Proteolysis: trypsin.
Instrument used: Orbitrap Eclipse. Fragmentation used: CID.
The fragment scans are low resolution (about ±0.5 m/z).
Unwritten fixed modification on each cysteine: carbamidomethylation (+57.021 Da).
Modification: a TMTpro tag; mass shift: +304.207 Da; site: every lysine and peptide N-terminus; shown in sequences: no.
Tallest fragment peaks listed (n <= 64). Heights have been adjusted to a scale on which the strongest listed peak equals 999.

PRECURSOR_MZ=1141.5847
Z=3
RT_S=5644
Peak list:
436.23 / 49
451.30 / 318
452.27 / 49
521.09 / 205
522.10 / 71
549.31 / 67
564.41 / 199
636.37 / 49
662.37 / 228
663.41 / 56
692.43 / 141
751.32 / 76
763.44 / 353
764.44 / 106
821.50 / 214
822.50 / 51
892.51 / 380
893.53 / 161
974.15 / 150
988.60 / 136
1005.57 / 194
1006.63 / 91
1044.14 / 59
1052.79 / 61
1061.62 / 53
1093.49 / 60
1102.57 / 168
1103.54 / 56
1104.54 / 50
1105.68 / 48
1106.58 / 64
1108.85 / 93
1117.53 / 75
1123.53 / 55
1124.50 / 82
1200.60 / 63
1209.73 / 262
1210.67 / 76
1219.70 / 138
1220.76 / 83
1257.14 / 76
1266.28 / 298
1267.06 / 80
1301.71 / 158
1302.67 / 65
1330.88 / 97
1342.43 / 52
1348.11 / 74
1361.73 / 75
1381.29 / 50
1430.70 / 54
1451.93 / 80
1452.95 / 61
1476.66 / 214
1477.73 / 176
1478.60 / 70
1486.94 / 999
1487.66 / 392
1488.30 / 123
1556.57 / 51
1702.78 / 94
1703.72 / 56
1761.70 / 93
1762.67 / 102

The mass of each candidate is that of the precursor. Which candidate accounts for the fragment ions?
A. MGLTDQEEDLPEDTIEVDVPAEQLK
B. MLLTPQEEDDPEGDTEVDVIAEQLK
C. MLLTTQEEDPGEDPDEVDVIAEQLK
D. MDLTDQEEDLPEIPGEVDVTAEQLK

Chosen: B (MLLTPQEEDDPEGDTEVDVIAEQLK). Looking at matched b and y ions, we get 8 for A, 20 for B, 14 for C and 9 for D.

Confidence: near certain
Annotated peaks: 451.30 y1, 564.41 y2, 692.43 y3, 821.50 y4, 892.51 y5, 1005.57 y6, 1219.70 y8, 974.15 y15^2, 1330.88 y21^2, 1381.29 y22^2, 436.23 b1, 549.31 b2, 662.37 b3, 763.44 b4, 1117.53 b7, 1361.73 b9, 1476.66 b10, 1702.78 b12, 1102.57 b17^2, 1209.73 b19^2, 1266.28 b20^2, 1486.94 b24^2, 1044.14 b16-H2O^2, 1093.49 b17-H2O^2, 1200.60 b19-H2O^2, 1257.14 b20-H2O^2, 988.60 b6 or b15^2, 1301.71 b21^2 or y9-NH3, 452.27 y1 M+1, 663.41 b3 M+1, 764.44 b4 M+1, 822.50 y4 M+1, 893.53 y5 M+1, 1006.63 y6 M+1, 1220.76 y8 M+1, 1477.73 b10 M+1, 1703.72 b12 M+1